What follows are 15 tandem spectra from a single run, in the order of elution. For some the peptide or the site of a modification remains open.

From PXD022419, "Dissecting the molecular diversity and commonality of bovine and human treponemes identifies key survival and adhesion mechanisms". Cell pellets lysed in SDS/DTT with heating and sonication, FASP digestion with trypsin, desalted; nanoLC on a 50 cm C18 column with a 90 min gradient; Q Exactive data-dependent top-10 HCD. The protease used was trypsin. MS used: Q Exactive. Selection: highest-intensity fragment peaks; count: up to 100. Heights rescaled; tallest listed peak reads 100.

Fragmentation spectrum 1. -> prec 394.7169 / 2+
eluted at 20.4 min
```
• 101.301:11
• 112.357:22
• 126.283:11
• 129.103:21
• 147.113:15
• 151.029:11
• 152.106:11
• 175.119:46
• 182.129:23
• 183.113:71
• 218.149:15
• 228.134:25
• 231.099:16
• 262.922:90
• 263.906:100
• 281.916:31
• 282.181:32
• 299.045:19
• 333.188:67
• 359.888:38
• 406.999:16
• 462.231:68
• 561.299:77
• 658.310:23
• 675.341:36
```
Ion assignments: 175.119 y1; 228.134 b2; 333.188 y3; 462.231 y4; 561.299 y5; 658.310 y6-NH3; 675.341 y6
Peptide candidates:
- LNVESAR (highly likely)
Elemental formula: C32H57N11O12 | Error: +0.5 ppm | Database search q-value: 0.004 | Measured neutral mass: 787.419 Da

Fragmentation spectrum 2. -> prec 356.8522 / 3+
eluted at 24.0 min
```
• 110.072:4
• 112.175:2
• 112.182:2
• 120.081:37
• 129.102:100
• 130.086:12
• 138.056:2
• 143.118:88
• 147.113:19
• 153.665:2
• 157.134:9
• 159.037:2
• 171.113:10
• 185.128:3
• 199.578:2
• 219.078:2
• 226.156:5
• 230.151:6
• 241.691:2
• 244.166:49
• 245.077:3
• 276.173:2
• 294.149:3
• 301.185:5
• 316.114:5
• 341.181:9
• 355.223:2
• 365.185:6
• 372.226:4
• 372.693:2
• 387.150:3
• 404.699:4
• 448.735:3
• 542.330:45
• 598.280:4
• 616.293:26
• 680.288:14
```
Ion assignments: 120.081 imm F; 129.102 y1-H2O; 130.086 y1-NH3; 147.113 y1; 230.151 y2-CH4SO; 294.149 y2; 301.185 y3-CH4SO; 316.114 int DEA; 365.185 y3; 372.226 b3-NH3; 387.150 int DEAA; 404.699 y7²⁺; 616.293 b5-NH3; 680.288 y6
Peptide candidates:
- LFKDEAAM(ox)K (highly likely)
Elemental formula: C47H77N11O15S | Error: +2.5 ppm | Measured neutral mass: 1067.535 Da

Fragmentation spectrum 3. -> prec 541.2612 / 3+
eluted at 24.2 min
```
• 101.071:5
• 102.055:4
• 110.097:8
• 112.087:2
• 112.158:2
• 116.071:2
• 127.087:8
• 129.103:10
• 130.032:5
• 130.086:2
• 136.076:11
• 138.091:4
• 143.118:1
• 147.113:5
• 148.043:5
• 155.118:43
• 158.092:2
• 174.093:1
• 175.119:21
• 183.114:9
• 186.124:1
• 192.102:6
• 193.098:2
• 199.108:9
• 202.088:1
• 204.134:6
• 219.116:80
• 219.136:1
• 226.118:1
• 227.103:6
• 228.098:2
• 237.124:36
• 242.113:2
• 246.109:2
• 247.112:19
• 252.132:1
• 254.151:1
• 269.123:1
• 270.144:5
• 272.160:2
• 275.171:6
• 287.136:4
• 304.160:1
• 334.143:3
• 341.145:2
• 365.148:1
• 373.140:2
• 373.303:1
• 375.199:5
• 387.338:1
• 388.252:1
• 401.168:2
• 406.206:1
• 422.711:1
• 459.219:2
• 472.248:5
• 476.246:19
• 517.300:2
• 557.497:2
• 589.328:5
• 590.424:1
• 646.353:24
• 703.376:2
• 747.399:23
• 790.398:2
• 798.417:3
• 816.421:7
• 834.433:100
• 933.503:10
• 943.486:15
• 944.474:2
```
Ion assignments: 102.055 imm E; 129.103 y1-H2O; 130.086 y1-NH3; 136.076 imm Y; 138.091 y3²⁺; 147.113 y1; 186.124 y2-H2O; 204.134 y2; 237.124 a2; 247.112 b2-H2O; 275.171 y3; 388.252 y4; 517.300 y5
Peptide candidates:
- TYPENEENKELAGK (about even)
Measured neutral mass: 1620.762 Da
Likely co-fragmented peptide: M(ox)VSTGITAER, charge 2, m/z 540.77; its peaks: 175.119 y1; 304.160 y2; 334.143 b3; 375.199 y3; 476.246 y4; 589.328 y5; 646.353 y6; 747.399 y7; 834.433 y8; 933.503 y9

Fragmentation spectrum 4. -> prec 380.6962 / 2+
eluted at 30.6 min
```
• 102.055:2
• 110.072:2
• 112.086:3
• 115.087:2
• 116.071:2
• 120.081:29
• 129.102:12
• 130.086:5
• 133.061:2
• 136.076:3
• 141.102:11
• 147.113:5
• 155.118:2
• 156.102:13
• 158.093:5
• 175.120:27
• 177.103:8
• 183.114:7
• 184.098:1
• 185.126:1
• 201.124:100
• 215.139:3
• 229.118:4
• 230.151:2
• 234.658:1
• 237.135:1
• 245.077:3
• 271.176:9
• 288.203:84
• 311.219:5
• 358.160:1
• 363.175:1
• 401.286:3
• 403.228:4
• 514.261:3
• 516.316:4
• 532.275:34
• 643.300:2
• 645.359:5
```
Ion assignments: 102.055 imm E; 129.102 y1-H2O; 130.086 y1-NH3; 147.113 y1; 201.124 a2; 229.118 b2; 358.160 b3; 403.228 y4; 514.261 y5-H2O; 532.275 y5; 645.359 y6
Peptide candidates:
- DLEANAK (more likely than not)
Measured neutral mass: 759.378 Da

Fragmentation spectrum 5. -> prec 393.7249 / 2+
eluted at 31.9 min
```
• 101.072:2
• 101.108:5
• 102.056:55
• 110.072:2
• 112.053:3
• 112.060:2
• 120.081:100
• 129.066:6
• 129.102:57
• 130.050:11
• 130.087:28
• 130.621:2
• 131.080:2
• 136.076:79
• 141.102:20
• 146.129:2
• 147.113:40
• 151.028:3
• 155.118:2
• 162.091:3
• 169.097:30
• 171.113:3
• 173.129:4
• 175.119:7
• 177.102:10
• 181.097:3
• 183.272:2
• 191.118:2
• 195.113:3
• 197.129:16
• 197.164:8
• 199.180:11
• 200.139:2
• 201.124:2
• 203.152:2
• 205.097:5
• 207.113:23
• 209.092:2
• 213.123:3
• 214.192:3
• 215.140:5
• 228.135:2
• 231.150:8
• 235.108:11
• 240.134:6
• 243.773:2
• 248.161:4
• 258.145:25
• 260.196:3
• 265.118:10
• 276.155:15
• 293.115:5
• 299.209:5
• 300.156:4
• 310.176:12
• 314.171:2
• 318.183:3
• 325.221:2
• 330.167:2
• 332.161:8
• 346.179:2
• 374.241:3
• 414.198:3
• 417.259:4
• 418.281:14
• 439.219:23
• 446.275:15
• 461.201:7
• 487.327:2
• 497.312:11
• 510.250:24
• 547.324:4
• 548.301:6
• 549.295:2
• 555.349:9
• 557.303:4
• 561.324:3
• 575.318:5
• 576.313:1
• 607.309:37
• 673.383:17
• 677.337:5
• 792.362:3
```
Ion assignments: none
Peptide candidates: no peptide assigned
Measured neutral mass: 785.435 Da
Several fragments fit a peptide of similar m/z: KLGFEPAYEK, charge 3, m/z 394.55; its peaks: 147.113 y1; 276.155 y2; 299.209 b3; 439.219 y3; 446.275 b4; 575.318 b5; 607.309 y5

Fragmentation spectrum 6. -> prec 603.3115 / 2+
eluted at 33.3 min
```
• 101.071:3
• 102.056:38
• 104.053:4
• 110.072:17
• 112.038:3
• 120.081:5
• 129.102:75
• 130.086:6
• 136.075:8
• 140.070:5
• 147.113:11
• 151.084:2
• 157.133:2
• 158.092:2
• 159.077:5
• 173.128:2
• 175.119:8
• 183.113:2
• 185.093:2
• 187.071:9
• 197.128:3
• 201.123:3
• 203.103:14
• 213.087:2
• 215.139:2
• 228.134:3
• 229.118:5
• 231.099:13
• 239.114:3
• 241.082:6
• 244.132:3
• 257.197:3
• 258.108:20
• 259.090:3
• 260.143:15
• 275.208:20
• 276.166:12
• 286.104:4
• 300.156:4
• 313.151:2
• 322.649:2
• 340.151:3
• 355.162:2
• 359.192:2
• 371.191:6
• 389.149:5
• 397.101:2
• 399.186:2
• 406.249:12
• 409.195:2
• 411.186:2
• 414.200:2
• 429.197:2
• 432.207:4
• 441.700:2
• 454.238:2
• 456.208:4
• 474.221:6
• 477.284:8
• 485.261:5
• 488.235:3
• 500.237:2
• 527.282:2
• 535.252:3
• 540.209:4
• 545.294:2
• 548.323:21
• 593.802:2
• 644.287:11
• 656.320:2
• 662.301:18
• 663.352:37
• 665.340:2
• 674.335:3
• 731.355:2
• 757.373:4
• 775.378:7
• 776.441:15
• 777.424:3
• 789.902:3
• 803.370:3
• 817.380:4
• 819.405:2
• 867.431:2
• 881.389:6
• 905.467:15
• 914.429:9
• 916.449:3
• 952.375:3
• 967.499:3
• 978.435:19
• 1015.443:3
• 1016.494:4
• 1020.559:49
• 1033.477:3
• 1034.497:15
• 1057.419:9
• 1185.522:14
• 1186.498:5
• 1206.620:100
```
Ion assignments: none
Peptide candidates: no reliable match
Measured neutral mass: 1204.608 Da

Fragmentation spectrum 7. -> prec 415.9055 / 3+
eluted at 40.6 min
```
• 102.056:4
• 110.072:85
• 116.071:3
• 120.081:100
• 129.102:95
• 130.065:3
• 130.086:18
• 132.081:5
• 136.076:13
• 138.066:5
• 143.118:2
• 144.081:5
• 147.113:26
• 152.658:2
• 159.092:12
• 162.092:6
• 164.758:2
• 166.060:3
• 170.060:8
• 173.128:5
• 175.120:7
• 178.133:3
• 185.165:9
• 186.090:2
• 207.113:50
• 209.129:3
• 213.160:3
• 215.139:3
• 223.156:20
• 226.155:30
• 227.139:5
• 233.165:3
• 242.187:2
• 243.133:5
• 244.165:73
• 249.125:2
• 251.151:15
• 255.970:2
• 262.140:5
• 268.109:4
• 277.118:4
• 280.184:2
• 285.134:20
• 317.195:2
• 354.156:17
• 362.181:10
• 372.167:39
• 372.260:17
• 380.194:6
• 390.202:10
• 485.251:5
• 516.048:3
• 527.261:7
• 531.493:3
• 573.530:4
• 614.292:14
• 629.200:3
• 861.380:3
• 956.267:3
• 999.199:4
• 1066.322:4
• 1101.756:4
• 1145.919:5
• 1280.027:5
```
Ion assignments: 102.056 imm E; 110.072 imm H; 120.081 imm F; 129.102 y1-H2O; 130.086 y1-NH3; 147.113 y1; 207.113 a2; 215.139 int IE-CO; 223.156 int HI-CO; 226.155 y2-H2O; 227.139 y2-NH3; 242.187 int IK; 243.133 int IE; 244.165 y2; 249.125 int EF-CO; 251.151 int HI; 277.118 int EF; 285.134 int FH; 354.156 b3-H2O; 362.181 int HIE-H2O; 372.167 b3; 372.260 y3; 380.194 int HIE; 390.202 int IEF; 485.251 b4; 527.261 int FHIE; 614.292 b5
Peptide candidates:
- SFHIEFIKPK (highly likely)
Elemental formula: C61H92N14O14 | Error: +2.3 ppm | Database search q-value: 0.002 | Measured neutral mass: 1244.695 Da

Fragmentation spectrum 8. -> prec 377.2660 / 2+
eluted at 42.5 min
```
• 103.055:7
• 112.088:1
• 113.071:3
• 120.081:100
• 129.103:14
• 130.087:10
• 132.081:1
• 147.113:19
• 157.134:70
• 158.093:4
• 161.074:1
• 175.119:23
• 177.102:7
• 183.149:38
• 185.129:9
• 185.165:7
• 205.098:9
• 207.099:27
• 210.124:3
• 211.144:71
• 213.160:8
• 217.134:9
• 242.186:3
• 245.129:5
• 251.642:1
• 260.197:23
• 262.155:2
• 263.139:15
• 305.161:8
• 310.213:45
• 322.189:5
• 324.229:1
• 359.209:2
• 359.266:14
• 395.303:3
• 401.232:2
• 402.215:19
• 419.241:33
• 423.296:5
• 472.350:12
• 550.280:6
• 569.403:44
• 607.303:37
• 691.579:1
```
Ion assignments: 129.103 y1-H2O; 130.087 y1-NH3; 147.113 y1; 157.134 a2; 185.129 b2; 242.186 y2-H2O; 260.197 y2; 310.213 int PLV; 324.229 int LPL; 359.266 y3; 423.296 int LPLV; 472.350 y4; 569.403 y5
Peptide candidates:
- ALPLVLK (highly likely)
Elemental formula: C37H68N8O8 | Error: +1.9 ppm | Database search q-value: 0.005 | Measured neutral mass: 752.517 Da

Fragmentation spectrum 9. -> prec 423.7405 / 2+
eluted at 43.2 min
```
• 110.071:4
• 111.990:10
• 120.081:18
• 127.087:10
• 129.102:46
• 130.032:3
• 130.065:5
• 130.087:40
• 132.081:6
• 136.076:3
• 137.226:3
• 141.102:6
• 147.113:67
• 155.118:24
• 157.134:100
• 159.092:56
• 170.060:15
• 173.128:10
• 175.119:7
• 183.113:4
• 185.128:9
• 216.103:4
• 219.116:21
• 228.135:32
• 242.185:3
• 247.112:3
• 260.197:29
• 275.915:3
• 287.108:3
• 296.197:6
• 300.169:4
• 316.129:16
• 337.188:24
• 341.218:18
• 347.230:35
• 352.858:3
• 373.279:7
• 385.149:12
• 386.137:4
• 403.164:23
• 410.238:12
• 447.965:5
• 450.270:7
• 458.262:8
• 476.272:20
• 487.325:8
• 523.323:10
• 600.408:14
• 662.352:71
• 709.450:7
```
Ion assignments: 129.102 y1-H2O; 130.087 y1-NH3; 147.113 y1; 157.134 a2; 159.092 imm W; 185.128 b2; 242.185 y2-H2O; 260.197 y2; 300.169 int LW; 316.129 int WE; 347.230 y3; 385.149 int WES-H2O; 403.164 int WES; 458.262 y4-H2O; 476.272 y4; 662.352 y5
Peptide candidates:
- ALWESLK (highly likely)
Elemental formula: C40H63N9O11 | Error: +2.1 ppm | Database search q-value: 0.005 | Measured neutral mass: 845.466 Da

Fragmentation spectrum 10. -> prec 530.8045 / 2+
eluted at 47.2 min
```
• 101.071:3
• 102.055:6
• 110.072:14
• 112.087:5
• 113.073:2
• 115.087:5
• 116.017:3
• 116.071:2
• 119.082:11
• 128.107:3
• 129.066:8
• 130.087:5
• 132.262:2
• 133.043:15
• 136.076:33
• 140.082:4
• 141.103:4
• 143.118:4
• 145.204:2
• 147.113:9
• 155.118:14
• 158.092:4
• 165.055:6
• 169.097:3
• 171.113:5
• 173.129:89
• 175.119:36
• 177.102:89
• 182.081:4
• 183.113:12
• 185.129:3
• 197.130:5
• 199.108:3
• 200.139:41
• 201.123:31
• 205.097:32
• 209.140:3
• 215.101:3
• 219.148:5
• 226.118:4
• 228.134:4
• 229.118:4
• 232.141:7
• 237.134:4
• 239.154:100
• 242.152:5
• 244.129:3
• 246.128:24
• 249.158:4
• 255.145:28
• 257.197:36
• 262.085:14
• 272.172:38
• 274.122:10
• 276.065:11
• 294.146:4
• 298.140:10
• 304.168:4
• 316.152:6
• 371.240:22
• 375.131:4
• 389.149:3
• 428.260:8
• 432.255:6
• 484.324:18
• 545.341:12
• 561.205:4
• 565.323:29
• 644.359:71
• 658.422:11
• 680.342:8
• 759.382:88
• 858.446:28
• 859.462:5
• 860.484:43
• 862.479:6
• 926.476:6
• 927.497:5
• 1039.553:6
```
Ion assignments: 112.087 imm R-NH3; 158.092 y1-NH3; 173.129 a2; 175.119 y1; 183.113 b2-H2O; 201.123 b2; 432.255 y4; 545.341 y5; 658.422 y6; 860.484 y8
Peptide candidates:
- SISDILVSAR (more likely than not)
Measured neutral mass: 1059.594 Da
Likely co-fragmented peptide: GFVDC(cam)IVPR, charge 2, m/z 531.78; its peaks: 205.097 b2; 272.172 y2; 304.168 b3; 371.240 y3; 484.324 y4; 644.359 y5; 759.382 y6; 858.446 y7

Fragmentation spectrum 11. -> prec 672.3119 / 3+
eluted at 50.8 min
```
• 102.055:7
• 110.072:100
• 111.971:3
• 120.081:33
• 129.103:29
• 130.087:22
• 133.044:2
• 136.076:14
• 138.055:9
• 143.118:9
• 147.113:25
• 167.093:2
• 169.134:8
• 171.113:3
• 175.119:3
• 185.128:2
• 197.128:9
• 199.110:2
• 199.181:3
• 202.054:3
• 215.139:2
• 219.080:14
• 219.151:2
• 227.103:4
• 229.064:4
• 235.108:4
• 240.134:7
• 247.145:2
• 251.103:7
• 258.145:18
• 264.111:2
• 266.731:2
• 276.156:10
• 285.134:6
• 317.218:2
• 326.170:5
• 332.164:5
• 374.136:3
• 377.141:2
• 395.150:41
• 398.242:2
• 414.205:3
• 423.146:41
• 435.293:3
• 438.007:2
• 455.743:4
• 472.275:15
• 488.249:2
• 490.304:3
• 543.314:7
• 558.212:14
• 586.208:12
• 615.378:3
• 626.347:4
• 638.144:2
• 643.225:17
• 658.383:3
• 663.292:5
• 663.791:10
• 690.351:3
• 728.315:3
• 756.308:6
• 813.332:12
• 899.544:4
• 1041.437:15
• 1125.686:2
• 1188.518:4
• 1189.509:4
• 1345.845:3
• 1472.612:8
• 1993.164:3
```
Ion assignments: none
Peptide candidates: unknown
Measured neutral mass: 2013.914 Da

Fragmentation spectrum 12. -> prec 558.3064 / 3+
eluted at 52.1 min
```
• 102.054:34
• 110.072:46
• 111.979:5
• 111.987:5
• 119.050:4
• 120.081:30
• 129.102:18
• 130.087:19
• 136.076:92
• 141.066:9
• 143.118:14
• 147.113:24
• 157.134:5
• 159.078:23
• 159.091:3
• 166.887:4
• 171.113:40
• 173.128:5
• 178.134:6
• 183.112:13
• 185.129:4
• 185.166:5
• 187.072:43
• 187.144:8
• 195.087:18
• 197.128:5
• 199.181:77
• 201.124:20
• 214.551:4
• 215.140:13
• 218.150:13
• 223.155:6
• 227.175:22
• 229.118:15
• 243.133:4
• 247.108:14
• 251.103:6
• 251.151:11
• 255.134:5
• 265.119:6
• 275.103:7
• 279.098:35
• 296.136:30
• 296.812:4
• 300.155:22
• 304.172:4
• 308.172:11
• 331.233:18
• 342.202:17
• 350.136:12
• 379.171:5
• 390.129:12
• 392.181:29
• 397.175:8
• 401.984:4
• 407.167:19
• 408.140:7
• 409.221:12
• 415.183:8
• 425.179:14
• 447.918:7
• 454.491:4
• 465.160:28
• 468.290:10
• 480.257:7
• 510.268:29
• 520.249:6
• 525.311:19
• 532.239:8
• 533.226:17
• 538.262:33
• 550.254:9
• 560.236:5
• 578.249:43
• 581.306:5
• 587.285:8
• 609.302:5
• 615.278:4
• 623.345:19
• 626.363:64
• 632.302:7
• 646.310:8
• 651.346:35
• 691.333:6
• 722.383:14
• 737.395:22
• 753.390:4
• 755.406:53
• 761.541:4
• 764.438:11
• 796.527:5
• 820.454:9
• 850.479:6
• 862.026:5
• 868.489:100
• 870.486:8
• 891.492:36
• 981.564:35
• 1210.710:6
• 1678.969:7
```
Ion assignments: none
Peptide candidates: unknown
Measured neutral mass: 1671.897 Da
Several fragments fit a peptide of similar m/z: IGEYDLILETGHLAK, charge 3, m/z 557.97; its peaks: 147.113 y1; 171.113 b2; 218.150 y2; 300.155 b3; 331.233 y3; 468.290 y4; 525.311 y5; 578.249 b5; 626.363 y6; 691.333 b6; 755.406 y7; 868.489 y8

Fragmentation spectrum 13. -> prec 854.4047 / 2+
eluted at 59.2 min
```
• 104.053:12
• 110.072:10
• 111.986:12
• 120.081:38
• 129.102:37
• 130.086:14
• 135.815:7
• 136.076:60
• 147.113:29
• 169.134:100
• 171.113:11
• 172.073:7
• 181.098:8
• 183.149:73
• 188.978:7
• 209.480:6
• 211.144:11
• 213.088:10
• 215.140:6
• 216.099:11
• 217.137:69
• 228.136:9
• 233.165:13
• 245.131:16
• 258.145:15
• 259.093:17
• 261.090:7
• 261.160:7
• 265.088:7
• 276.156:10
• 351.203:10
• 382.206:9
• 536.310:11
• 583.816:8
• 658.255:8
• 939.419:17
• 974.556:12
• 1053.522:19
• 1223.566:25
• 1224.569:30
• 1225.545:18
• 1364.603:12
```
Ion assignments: none
Peptide candidates: none found
Measured neutral mass: 1706.795 Da

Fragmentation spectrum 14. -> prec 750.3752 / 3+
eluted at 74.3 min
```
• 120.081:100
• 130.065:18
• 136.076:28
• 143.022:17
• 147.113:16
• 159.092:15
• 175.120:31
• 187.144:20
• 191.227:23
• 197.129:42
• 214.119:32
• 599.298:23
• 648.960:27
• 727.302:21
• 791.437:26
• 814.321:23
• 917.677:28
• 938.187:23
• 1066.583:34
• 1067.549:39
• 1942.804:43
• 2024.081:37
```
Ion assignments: none
Peptide candidates: no peptide assigned
Measured neutral mass: 2248.104 Da

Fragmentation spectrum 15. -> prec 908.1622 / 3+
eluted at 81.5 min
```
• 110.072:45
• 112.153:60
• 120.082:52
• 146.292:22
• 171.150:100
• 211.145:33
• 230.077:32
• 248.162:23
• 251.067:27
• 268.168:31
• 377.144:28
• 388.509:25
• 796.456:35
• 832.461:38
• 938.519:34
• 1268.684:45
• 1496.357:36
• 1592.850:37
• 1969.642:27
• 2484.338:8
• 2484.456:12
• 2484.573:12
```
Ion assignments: 110.072 imm H; 120.082 imm F; 171.150 a2; 211.145 int LP; 230.077 int DN; 248.162 y2; 377.144 int DNF; 796.456 y15²⁺; 832.461 y8; 1268.684 y12
Peptide candidates:
- VVDNFESAVGLPLIHIADAIGETITK (about even)
Measured neutral mass: 2721.465 Da